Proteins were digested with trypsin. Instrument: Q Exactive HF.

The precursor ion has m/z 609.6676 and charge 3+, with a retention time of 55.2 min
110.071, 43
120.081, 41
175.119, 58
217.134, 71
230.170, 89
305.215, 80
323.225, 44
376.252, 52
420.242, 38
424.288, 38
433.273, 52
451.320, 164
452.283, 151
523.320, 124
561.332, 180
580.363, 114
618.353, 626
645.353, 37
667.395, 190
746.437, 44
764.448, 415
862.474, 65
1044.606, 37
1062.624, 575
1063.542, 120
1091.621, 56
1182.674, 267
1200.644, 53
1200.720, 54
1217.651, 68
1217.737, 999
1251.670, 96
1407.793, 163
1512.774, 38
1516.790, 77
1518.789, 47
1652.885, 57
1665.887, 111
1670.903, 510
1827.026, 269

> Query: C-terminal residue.
Residue: lysine (K).

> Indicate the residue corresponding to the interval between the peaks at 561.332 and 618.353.
It works out to 57.021, which fits glycine (G) (residue mass 57.021).

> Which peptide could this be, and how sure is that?
[TMTpro]-AGQGPFSNPSEK[TMTpro]
Reliability: very strong
Close rivals: none

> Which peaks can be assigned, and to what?
immonium F at 120.08 | intact tag at 305.22 | b1 at 376.25 | b2 at 433.27 | y1 at 451.32 | b3 at 561.33 | y2 at 580.36 | b4 at 618.35 | y3 at 667.40 | y4-18 at 746.44 | y4 at 764.45 | b6 at 862.47 | b8 at 1063.54

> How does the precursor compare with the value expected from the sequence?
-0.5 ppm, based on a calculated m/z of 609.6679.

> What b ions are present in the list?
b1, b2, b3, b4, b6 and b8.

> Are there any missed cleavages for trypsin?
None present.

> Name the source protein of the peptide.
Striated muscle-specific serine/threonine-protein kinase (Speg, Q63638), residues 2754 to 2765.